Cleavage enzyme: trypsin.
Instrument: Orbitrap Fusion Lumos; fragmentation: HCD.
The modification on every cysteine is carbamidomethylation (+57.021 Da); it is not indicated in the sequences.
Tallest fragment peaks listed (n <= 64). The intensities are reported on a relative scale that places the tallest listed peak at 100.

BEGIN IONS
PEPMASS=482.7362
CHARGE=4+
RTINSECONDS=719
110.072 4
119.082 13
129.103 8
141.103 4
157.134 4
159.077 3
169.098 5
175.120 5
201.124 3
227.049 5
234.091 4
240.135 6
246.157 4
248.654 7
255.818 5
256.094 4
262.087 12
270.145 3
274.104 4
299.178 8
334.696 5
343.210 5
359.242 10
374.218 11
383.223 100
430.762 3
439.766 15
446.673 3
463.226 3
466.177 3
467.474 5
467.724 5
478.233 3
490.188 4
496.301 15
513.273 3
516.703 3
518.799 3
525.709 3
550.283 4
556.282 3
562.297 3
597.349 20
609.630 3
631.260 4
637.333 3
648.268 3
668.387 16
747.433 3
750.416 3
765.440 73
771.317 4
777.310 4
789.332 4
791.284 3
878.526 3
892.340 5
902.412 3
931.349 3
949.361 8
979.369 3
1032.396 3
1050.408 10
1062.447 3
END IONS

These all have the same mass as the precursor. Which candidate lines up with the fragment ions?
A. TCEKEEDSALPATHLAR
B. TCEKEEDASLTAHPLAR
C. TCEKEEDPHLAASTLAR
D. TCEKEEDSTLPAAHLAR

(A)
Matched b and y fragment ions: 27 for A, 19 for B, 12 for C and 16 for D.

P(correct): 99%
Peak identities: 110.072 -> immonium H, 141.103 -> int(PA-CO), 159.077 -> int(SA), 169.098 -> int(PA), 175.120 -> y1, 234.091 -> a2, 246.157 -> y2, 248.654 -> y4 2+, 255.818 -> y7 3+, 256.094 -> int(DSA-H2O), 262.087 -> b2, 270.145 -> int(PAT), 274.104 -> int(DSA), 299.178 -> y5 2+, 334.696 -> y6 2+, 359.242 -> y3, 374.218 -> y7-H2O 2+, 383.223 -> y7 2+, 430.762 -> y8-H2O 2+, 439.766 -> y8 2+, 446.673 -> b7 2+, 478.233 -> parent-H2O 4+, 490.188 -> b8 2+, 496.301 -> y4, 513.273 -> y14 3+, 516.703 -> b9-H2O 2+, 518.799 -> y10 2+, 525.709 -> b9 2+, 556.282 -> y15 3+, 597.349 -> y5, 609.630 -> y16 3+, 648.268 -> b5, 668.387 -> y6, 747.433 -> y7-H2O, 765.440 -> y7, 777.310 -> b6, 878.526 -> y8, 892.340 -> b7, 979.369 -> b8, 1032.396 -> b9-H2O, 1050.408 -> b9